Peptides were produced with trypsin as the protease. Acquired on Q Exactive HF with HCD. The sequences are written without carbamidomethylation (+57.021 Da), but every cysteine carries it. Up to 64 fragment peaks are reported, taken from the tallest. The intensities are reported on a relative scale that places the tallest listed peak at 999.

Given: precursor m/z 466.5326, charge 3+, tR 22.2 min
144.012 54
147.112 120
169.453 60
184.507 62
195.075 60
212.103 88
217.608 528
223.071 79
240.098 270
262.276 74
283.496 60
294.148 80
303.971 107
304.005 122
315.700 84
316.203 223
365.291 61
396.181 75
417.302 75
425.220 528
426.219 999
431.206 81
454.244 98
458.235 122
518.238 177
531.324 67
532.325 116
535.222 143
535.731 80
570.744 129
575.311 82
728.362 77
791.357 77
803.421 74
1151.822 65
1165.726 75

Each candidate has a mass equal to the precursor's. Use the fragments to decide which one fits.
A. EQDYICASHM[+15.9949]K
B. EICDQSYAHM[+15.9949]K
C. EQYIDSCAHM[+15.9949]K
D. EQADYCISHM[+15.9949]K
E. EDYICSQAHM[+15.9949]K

EQADYCISHM[+15.9949]K (D). Matching b and y ions: 5 for A, 3 for B, 4 for C, 8 for D and 3 for E.

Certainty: near certain, 99%
Marked peaks:
m/z 147.112: y(1)
m/z 240.098: b(2)-H2O
m/z 294.148: y(2)
m/z 396.181: y(6)++
m/z 431.206: y(3)
m/z 454.244: y(4)-CH4SO
m/z 518.238: y(4)
m/z 535.222: y(8)++
m/z 570.744: y(9)++
m/z 791.357: y(6)